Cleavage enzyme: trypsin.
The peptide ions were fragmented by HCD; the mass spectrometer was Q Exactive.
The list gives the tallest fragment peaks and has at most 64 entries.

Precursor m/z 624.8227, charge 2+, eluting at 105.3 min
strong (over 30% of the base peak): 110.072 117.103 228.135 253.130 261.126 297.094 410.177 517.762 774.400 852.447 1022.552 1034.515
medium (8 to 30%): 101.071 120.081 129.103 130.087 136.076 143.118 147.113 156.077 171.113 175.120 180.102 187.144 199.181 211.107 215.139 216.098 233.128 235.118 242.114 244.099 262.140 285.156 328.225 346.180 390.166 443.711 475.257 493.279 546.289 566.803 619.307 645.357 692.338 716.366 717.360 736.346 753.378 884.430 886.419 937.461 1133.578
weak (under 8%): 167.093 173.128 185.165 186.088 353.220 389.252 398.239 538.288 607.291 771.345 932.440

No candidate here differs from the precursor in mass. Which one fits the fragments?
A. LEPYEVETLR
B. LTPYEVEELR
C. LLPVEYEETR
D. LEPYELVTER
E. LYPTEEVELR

Option B. The b and y ion matches total 2 for A, 9 for B, 1 for C, 1 for D and 4 for E.

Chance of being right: 90%
Marked peaks: 175.120 = y_1, 546.289 = y_4, 645.357 = y_5, 774.400 = y_6, 937.461 = y_7, 1034.515 = y_8, 517.762 = y_8++, 215.139 = b_2, 475.257 = b_4, 187.144 = a_2, 390.166 = internal PYE, 136.076 = immonium Y